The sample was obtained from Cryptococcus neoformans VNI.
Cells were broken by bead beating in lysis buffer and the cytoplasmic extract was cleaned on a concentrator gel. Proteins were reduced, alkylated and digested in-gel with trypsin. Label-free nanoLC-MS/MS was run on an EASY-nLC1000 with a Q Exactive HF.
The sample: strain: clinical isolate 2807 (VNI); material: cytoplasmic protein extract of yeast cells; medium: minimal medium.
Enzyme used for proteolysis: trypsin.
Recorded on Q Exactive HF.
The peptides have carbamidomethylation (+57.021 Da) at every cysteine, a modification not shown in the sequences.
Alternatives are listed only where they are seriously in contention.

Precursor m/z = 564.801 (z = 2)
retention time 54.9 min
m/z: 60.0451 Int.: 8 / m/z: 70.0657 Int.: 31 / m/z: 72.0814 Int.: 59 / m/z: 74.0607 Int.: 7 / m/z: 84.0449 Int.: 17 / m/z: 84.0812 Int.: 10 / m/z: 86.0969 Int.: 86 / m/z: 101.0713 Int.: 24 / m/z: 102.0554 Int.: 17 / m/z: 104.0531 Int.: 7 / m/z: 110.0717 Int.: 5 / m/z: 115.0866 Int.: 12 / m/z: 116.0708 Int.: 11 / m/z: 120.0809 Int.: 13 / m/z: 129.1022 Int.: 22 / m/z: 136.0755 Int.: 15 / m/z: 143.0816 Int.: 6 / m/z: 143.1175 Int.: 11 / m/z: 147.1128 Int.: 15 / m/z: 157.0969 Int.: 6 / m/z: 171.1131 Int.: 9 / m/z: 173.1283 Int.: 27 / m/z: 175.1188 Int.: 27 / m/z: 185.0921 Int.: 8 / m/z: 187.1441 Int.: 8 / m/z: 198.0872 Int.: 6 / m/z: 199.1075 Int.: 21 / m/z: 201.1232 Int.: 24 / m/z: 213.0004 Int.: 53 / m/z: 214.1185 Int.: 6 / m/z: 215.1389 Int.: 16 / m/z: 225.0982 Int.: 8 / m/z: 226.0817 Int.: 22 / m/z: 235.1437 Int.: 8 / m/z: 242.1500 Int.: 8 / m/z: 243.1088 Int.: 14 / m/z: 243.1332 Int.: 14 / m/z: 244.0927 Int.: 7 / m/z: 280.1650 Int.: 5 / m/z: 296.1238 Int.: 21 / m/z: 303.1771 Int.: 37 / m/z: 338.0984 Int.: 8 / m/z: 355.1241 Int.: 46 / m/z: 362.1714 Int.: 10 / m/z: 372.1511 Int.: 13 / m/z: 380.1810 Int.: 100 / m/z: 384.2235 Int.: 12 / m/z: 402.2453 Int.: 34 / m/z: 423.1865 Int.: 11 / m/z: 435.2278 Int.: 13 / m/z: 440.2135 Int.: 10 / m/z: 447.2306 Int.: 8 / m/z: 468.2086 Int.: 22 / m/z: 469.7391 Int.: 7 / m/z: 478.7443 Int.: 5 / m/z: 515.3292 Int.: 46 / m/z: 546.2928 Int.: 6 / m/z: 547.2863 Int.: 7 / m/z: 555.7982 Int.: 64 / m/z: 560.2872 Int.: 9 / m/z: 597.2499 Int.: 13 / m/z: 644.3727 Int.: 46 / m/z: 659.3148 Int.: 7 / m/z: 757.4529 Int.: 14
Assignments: 72.0814 is immonium V | 84.0449 is immonium E-H2O | 86.0969 is immonium L/I | 101.0713 is a1+ | 102.0554 is immonium E | 175.1188 is y1+ | 215.1389 is EL-CO internal | 225.0982 is b2-H2O+ | 226.0817 is b2-NH3+ | 243.1088 is b2+ | 243.1332 is EL internal | 244.0927 is NE internal | 303.1771 is y2+ | 355.1241 is b3-NH3+ | 372.1511 is b3+ | 402.2453 is y3+ | 468.2086 is b4-NH3+ | 515.3292 is y4+ | 555.7982 is parent-H2O++ | 597.2499 is b5-NH3+ | 644.3727 is y5+ | 757.4529 is y6+
Match: QNELELVQR - 90%
Calculated mass: 1127.5935 Da | Share of listed intensity explained: 52% | Backbone bonds with an ion: 7 of 8 | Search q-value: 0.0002 | Organism: Cryptococcus neoformans